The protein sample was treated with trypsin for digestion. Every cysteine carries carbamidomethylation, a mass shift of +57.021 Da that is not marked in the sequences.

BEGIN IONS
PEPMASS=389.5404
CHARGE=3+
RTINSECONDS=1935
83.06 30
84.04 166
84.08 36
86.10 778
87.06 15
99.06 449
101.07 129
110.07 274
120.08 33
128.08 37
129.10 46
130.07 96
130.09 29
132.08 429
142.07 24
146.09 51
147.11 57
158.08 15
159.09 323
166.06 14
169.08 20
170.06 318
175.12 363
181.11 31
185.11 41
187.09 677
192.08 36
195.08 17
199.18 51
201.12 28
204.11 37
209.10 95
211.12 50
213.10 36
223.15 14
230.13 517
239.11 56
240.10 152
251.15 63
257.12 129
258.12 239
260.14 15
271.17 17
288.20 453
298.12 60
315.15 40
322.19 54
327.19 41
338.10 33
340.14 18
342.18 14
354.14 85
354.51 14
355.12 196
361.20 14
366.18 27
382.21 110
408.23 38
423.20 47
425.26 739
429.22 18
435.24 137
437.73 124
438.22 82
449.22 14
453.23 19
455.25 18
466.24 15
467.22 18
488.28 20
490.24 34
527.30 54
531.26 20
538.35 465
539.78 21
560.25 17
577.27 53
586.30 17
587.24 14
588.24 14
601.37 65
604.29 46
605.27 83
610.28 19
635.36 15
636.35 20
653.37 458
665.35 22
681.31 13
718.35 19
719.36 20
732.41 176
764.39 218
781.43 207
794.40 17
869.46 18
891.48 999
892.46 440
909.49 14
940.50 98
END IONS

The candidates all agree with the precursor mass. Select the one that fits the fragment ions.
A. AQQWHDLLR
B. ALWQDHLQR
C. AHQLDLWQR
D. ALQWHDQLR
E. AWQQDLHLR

Choice E (AWQQDLHLR). The counts of b and y ions that match are 4 for A, 1 for B, 2 for C, 2 for D and 10 for E.

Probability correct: 0.99
Peak annotations: 175.12: y_1, 288.20: y_2, 425.26: y_3, 538.35: y_4, 653.37: y_5, 327.19: y_5++, 781.43: y_6, 909.49: y_7, 455.25: y_7++, 258.12: b_2, 271.17: y_2-NH3, 408.23: y_3-NH3, 636.35: y_5-NH3, 382.21: y_6-H2O++, 891.48: y_7-H2O, 892.46: y_7-NH3, 539.78: y_8-NH3++, 230.13: a_2, 223.15: LH-CO internal, 251.15: LH internal, 257.12: QQ internal, 315.15: WQ internal, 366.18: DLH internal, 84.04: Imm-Q-NH3, 86.10: Imm-L/I, 101.07: Imm-Q, 110.07: Imm-H, 159.09: Imm-W
Apparently also in the isolation window: ILAHMLNNIK, charge 3, m/z 389.56; its peaks: 147.11: y_1, 488.28: y_4, 601.37: y_5, 732.41: y_6, 869.46: y_7, 940.50: y_8